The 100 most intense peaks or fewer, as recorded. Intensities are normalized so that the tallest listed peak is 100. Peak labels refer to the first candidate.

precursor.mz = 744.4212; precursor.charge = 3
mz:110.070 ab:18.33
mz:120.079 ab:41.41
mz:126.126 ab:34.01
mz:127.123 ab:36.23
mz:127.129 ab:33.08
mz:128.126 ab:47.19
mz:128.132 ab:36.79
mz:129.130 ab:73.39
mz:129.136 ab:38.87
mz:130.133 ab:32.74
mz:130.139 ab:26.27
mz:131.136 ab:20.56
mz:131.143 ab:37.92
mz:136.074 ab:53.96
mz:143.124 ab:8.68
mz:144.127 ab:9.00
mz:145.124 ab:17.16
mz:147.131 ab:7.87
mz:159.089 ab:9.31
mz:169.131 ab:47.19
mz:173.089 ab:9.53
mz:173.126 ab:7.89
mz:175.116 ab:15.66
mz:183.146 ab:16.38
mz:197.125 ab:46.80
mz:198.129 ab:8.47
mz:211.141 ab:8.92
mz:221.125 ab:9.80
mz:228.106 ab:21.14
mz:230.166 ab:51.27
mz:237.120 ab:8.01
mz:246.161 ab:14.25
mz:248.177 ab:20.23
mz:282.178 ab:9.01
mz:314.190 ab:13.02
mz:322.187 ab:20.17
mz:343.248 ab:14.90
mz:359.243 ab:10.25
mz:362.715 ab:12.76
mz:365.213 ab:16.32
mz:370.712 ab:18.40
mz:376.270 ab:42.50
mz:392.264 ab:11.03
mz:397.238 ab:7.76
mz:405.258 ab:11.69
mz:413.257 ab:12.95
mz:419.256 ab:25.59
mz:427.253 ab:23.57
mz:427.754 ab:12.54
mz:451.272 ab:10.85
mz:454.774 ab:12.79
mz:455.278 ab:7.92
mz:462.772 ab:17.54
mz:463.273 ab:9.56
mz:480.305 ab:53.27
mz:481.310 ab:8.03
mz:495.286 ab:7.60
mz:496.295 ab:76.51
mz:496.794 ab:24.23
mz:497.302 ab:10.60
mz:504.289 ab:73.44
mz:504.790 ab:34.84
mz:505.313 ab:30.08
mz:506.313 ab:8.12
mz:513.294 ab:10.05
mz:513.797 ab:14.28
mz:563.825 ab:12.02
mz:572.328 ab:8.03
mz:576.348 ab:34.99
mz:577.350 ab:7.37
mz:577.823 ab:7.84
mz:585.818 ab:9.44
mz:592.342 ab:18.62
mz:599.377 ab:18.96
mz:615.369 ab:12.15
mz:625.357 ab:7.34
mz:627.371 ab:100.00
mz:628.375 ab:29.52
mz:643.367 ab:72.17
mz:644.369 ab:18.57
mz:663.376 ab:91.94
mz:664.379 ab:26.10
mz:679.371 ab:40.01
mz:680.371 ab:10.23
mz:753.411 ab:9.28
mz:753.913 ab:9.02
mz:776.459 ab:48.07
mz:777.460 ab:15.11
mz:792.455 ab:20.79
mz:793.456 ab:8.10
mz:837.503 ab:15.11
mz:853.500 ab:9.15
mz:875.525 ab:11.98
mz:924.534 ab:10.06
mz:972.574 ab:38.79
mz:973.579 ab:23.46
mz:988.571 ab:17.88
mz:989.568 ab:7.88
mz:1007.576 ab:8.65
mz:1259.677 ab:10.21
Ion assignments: {"627.371": "b3+", "663.376": "y4+", "504.289": "b7-H2O++", "129.130": "reporter", "136.074": "Y immonium", "480.305": "b2+", "230.166": "cleaved tag", "776.459": "y5+", "128.126": "reporter", "169.131": "int(PV-CO)", "197.125": "int(PV)", "376.270": "y1+", "120.079": "F immonium", "129.136": "reporter", "972.574": "y7+", "131.143": "reporter", "128.132": "reporter", "127.123": "reporter", "576.348": "y3+", "504.790": "b7-H2O++ isotope", "126.126": "reporter", "127.129": "reporter", "130.133": "reporter", "505.313": "y2+", "628.375": "b3+ isotope", "130.139": "reporter", "664.379": "y4+ isotope", "427.253": "b5++", "973.579": "y7+ isotope", "131.136": "reporter", "599.377": "a3+", "370.712": "b4++", "110.070": "H immonium", "462.772": "b6++", "777.460": "y5+ isotope", "343.248": "b1+", "513.797": "y8-NH3++", "314.190": "b3++", "427.754": "b5++ isotope", "875.525": "y6+", "359.243": "y1-NH3+", "1259.677": "b9+", "924.534": "b6+", "513.294": "b7++", "463.273": "b6++ isotope", "173.089": "int(AT)", "585.818": "b8-H2O++", "853.500": "b5+", "1007.576": "b7-H2O+", "198.129": "int(PV) isotope", "506.313": "y2+ isotope", "481.310": "b2+ isotope", "397.238": "int(PVIS)", "577.350": "y3+ isotope"}
Proposed peptides:
#1 (+229.16)-IHFP(+15.99)LATYAPVISAEK(+229.16), probability 0.40
#2 (+229.16)-IH(+15.99)FPLATYAPVISAEK(+229.16), probability 0.30
Localization is not certain.

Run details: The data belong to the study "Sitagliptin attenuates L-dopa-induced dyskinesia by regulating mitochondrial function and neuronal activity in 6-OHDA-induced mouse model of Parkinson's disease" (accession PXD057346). The sample was obtained from Mus musculus. Sample details: run type: fraction series; material: striatum; mixed conditions: vehicle + L-dopa and sitagliptin + L-dopa; fraction: fraction 03. Digested with trypsin. Instrument: Orbitrap Exploris 240; fragmentation: HCD.